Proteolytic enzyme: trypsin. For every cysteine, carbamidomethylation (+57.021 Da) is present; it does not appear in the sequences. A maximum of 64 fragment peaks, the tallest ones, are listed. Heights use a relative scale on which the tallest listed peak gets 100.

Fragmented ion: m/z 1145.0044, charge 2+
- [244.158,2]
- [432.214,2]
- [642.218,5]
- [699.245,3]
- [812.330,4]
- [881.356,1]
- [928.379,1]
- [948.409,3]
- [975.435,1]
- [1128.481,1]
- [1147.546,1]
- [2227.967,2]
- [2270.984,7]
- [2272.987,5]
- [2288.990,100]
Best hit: M(+15.99)FSEMGLNSTGGLSNNSNGMPK, less likely, 35%; alternatively MFSEM(+15.99)GLNSTGGLSNNSNGMPK, less likely, 20%
Neutral mass: 2287.994 Da
Fragment matches for the leading candidate: b5 = 642.218 | b6 = 699.245 | b7 = 812.330 | y9 = 948.409 | p = 2288.990